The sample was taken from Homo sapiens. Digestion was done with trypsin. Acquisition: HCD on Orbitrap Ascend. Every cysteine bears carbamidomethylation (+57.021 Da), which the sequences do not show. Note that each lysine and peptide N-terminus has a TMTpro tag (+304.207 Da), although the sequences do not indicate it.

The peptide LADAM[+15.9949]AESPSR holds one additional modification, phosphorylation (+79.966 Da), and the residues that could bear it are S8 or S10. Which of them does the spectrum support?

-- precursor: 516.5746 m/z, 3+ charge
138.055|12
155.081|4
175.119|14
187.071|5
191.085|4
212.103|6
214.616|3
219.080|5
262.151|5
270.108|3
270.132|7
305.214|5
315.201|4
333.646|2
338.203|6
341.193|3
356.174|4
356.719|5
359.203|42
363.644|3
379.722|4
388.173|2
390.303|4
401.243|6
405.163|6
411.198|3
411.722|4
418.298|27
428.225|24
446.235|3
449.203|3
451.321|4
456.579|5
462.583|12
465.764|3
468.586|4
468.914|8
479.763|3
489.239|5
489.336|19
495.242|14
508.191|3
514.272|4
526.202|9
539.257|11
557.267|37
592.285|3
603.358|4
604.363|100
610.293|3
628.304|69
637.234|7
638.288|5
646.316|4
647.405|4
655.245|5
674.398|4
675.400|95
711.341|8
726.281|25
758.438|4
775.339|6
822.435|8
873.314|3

LADAM[+15.9949]AES[+79.9663]PSR, with S8 as the site. The assignment to S8 agrees with y2 at 262.151 and y3 at 359.203, while the assignment to S10 does not.

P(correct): 0.99
Matched peaks:
m/z 175.119: y1
m/z 187.071: internal AD
m/z 191.085: internal AM[+15.9949]-CO
m/z 214.616: y4-H3PO4++
m/z 219.080: internal AM[+15.9949]
m/z 262.151: y2
m/z 305.214: whole tag
m/z 341.193: y3-H2O
m/z 359.203: y3
m/z 363.644: y6++
m/z 388.173: y7-H3PO4++
m/z 390.303: a1
m/z 418.298: b1
m/z 428.225: y4-H3PO4
m/z 489.336: b2
m/z 495.242: precursor-CH4SO+++
m/z 508.191: y4-H2O
m/z 526.202: y4
m/z 557.267: y5-H3PO4
m/z 604.363: b3
m/z 628.304: y6-H3PO4
m/z 637.234: y5-H2O
m/z 647.405: a4
m/z 655.245: y5
m/z 675.400: b4
m/z 726.281: y6
m/z 758.438: b5-CH4SO
m/z 775.339: y7-H3PO4
m/z 822.435: b5
m/z 873.314: y7